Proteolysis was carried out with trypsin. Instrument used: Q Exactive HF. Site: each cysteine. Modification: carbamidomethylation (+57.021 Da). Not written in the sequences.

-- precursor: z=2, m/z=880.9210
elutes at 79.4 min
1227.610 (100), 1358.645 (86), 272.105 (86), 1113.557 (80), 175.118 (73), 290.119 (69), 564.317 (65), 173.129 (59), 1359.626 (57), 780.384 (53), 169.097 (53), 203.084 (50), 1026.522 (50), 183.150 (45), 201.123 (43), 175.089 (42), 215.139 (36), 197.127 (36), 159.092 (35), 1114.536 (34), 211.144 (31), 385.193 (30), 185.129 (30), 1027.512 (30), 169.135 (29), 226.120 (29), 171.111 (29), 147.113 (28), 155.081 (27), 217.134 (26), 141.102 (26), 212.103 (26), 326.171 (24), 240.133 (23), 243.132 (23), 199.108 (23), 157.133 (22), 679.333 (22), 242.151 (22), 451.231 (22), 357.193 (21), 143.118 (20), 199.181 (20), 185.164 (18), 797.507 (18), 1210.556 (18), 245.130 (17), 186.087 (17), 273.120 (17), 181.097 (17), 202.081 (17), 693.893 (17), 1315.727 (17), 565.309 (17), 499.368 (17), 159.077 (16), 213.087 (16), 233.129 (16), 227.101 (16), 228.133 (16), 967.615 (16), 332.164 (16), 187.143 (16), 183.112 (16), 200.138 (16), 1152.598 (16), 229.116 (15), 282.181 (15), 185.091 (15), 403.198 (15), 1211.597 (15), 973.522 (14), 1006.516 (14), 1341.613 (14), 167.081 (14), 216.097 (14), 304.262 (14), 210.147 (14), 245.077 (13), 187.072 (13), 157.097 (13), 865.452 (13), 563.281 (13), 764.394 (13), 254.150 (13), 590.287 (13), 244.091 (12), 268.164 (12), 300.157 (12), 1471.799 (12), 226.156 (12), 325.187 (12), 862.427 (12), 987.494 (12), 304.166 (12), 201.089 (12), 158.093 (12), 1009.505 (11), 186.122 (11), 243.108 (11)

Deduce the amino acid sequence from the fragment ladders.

The 2+ precursor at m/z 880.9210 corresponds to a neutral mass of 1759.827 Da.

y ladder as read from the C-terminus, with water plus a proton (19.018) as the base:
y1 175.118: +156.100 = R
y2 304.166: +129.048 = E
y3 451.231: +147.065 = F
y4 564.317: +113.086 = L/I
y5 679.333: +115.016 = D
y6 780.384: +101.051 = T
y8 1026.522: +246.138 = a mass that would fit F + V
y9 1113.557: +87.035 = S
y10 1227.610: +114.053 = N
y11 1358.645: +131.035 = M
The last y ion falls 402.19 short of MH+, which corresponds to unidentified residues

b-ion ladder, read starting at the N-terminus, from a single proton (1.007):
b2 203.084: +202.077 = a mass that would fit A + M, or D + S, or T + T
b3 290.119: +87.035 = S
b4 403.198: +113.079 = L/I

Sequence with mass gaps: (202.077 Da)SLMNS(246.138 Da)TDLFER. L stands for leucine or isoleucine, which have the same mass.

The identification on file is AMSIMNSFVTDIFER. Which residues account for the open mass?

202.077: AM, 202.078 by calculation
246.138: FV, 246.137 by calculation
The peptide's calculated mass is 1759.827 Da.

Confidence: 0.99
Assignments:
ion	m/z
y10	1227.61
y11	1358.65
b3-18	272.11
y9	1113.56
y1	175.12
b3	290.12
y4	564.32
y6	780.38
b2	203.08
y8	1026.52
a2	175.09
b4-18	385.19
y5	679.33
y3	451.23
y10-17	1210.56
internal MSI	332.16
b4	403.20
y11-17	1341.61
y7-17	862.43
y2	304.17
y1-17	158.09
y8-17	1009.51